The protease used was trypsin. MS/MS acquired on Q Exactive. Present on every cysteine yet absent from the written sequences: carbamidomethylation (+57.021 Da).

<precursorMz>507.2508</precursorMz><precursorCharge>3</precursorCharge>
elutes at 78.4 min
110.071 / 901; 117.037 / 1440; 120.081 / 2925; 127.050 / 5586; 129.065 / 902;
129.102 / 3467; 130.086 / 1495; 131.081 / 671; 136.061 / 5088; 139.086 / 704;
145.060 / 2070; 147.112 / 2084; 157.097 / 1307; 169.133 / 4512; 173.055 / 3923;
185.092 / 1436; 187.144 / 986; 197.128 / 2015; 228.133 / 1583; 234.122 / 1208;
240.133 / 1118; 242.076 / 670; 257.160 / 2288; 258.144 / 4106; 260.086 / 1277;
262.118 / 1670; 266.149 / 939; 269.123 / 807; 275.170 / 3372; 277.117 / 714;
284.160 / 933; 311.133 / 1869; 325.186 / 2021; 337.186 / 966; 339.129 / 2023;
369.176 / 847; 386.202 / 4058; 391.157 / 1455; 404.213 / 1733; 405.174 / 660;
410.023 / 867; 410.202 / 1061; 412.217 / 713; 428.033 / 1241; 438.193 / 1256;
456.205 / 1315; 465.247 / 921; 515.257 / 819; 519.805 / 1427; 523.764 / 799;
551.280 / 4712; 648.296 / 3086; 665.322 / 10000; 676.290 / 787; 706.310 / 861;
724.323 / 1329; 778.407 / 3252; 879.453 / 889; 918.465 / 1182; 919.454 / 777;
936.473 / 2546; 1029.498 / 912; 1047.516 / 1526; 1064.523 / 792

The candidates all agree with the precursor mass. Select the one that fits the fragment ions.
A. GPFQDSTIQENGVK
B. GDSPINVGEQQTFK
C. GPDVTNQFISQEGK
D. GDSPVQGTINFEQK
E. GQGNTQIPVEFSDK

D (GDSPVQGTINFEQK). Per candidate, the matched b and y ions number 1 for A, 4 for B, 3 for C, 12 for D and 1 for E.

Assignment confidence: 0.99
Annotated peaks:
- 147.11: y1
- 275.17: y2
- 404.21: y3
- 551.28: y4
- 665.32: y5
- 778.41: y6
- 879.45: y7
- 936.47: y8
- 1064.52: y9
- 173.06: b2
- 260.09: b3
- 456.21: b5
- 129.10: y1-H2O
- 130.09: y1-NH3
- 257.16: y2-H2O
- 258.14: y2-NH3
- 386.20: y3-H2O
- 648.30: y5-NH3
- 918.47: y8-H2O
- 919.45: y8-NH3
- 523.76: y9-H2O(2+)
- 242.08: b3-H2O
- 339.13: b4-H2O
- 438.19: b5-H2O
- 724.32: b8-H2O
- 145.06: a2
- 157.10: internal SP-CO
- 169.13: internal PV-CO
- 185.09: internal SP
- 197.13: internal PV
- 228.13: internal VQ
- 234.12: internal NF-CO
- 262.12: internal NF
- 266.15: internal SPV-H2O
- 277.12: internal FE
- 284.16: internal SPV
- 325.19: internal PVQ
- 391.16: internal NFE
- 405.17: internal FEQ
- 412.22: internal SPVQ
- 120.08: imm F